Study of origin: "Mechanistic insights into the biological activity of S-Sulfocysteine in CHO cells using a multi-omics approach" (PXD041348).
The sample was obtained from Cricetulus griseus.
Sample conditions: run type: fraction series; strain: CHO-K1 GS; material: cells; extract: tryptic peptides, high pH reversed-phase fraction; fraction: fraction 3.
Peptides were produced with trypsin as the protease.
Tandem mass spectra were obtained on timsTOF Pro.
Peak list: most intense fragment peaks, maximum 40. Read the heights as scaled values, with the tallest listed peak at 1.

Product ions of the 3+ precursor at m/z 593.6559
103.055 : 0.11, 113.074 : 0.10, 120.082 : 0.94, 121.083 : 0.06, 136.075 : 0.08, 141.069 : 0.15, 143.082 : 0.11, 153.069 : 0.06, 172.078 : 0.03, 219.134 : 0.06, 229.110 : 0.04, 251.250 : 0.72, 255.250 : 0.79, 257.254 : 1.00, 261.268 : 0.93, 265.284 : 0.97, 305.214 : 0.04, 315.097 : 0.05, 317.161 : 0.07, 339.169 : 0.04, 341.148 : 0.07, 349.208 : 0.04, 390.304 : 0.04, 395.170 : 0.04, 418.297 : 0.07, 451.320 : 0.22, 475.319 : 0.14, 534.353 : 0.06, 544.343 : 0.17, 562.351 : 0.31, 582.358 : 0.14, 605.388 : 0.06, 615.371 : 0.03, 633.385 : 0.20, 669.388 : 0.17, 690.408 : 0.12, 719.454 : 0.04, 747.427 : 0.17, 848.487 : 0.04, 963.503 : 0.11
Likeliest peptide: [TMTpro]-LGSAGGTDFSMK[TMTpro] (very strong, 99%)
Modifications: a TMTpro tag on the N-terminus and a TMTpro tag on K12
Error: -4.0 ppm
Explained intensity: 35%
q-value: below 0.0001
Observed mass: 1777.946 Da
Stretches of unproven order: none
Matched peaks: 120.082 [Imm-F], 305.214 [whole tag], 390.304 [a1], 418.297 [b1], 451.320 [y1], 475.319 [b2], 534.353 [a3], 544.343 [b3-H2O], 562.351 [b3], 582.358 [y2], 605.388 [a4], 615.371 [b4-H2O], 633.385 [b4], 669.388 [y3], 690.408 [b5], 747.427 [b6], 848.487 [b7], 963.503 [b8]